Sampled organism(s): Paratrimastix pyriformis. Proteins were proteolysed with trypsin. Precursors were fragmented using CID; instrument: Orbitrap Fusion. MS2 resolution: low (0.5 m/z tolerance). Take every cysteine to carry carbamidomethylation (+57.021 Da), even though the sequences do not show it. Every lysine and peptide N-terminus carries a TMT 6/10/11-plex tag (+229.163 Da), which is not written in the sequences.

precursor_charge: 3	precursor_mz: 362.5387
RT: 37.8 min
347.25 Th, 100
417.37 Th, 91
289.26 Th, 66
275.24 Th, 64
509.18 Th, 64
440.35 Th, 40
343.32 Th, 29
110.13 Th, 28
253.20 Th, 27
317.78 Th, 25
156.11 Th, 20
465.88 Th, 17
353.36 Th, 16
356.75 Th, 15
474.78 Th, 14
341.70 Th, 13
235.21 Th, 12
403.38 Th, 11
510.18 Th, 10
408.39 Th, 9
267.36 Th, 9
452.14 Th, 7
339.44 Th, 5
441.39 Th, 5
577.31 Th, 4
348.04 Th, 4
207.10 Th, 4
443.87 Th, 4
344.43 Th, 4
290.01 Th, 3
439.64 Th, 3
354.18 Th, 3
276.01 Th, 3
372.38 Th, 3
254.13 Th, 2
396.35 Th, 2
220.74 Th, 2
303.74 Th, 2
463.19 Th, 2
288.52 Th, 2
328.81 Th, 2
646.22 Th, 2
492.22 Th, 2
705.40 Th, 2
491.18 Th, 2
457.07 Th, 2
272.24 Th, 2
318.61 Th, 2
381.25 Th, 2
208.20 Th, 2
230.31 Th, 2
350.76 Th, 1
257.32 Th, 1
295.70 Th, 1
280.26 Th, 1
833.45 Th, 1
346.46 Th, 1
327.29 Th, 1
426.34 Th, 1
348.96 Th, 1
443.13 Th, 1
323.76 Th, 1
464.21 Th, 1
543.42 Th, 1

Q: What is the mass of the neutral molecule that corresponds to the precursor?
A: Applying (m/z − 1.00728) × 3 yields 1084.594 Da.

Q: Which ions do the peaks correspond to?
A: y1 156.11, y2 253.20, y4 452.14, y5 509.18, y7++ 372.38, b1 343.32, b2 440.35, b3 577.31, b3++ 289.26, b4++ 317.78, b5++ 353.36, b6++ 417.37, b7++ 465.88, y2-H2O 235.21, b6-H2O++ 408.39, precursor-H2O+++ 356.75, immonium H 110.13, b2 isotope 441.39, y5 isotope 510.18

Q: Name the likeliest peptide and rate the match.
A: LPHGAQPH (0.99)

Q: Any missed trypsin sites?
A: No missed cleavages.